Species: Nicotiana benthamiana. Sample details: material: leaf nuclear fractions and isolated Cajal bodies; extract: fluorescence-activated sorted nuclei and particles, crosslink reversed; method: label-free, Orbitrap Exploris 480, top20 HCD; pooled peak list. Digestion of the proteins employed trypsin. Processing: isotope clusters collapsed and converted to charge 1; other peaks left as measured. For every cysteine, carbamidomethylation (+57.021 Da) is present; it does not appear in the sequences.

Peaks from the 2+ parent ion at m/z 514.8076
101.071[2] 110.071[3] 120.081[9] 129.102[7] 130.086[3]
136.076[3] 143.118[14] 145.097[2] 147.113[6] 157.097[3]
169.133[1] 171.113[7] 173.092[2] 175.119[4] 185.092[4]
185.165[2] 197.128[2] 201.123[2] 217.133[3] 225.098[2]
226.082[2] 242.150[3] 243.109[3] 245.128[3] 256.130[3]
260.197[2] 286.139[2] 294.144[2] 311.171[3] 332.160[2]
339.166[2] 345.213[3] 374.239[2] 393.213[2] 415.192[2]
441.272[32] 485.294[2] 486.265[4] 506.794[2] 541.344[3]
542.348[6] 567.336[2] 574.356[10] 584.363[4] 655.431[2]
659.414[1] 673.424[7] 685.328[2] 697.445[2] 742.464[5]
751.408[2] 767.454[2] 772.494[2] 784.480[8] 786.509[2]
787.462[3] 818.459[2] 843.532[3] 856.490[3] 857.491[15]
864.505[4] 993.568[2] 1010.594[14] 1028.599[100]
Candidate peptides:
#1 QNIVSINLK | probable, 90%
Formula: C45H81N13O14
Calculated monoisotopic mass: 1027.6026 Da
Precursor error: -1.9 ppm
Intensity explained: 15%
Cleavages seen: 6 of 8
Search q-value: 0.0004
Residues whose order the peaks leave open: Q1-N2, S5-I6
Annotated peaks: a1 (101.07), y1-18 (129.10), y1-17 (130.09), y1 (147.11), b2-18 (225.10), b2-17 (226.08), b2 (243.11), y2 (260.20), b3-17 (339.17), y3 (374.24), y5 (574.36), y6 (673.42), b7-18 (751.41), y7 (786.51)